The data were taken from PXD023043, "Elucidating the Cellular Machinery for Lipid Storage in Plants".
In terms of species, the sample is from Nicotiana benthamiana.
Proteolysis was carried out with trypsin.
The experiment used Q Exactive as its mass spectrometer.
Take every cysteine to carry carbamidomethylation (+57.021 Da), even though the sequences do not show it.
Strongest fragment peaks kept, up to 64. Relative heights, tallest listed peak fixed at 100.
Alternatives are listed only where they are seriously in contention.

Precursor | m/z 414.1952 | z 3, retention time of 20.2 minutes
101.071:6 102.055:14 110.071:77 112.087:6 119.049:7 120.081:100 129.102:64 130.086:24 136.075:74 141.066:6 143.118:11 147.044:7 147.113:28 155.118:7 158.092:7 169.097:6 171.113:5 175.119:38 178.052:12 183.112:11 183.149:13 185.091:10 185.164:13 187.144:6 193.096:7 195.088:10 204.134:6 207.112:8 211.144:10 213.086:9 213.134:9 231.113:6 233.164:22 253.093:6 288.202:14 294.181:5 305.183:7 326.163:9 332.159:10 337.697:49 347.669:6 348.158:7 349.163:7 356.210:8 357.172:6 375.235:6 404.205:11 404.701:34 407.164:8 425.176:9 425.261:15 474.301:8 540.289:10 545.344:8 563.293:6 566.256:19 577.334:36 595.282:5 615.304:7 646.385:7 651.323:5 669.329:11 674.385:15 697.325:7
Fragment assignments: 102.06 immonium E | 110.07 immonium H | 112.09 immonium R-NH3 | 120.08 immonium F | 158.09 y1-NH3 | 175.12 y1 | 195.09 b2 | 213.13 y3²⁺ | 288.20 y2 | 326.16 y5-H2O²⁺ | 407.16 b4-H2O | 425.18 b4 | 425.26 y3 | 540.29 y4 | 651.32 y5-H2O | 669.33 y5
Interpretation: HGETFEDHLR
ID confidence: 99%
Mass error: +0.4 ppm
Cleavages seen: 7 of 9
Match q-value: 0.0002
Precursor neutral mass: 1239.564 Da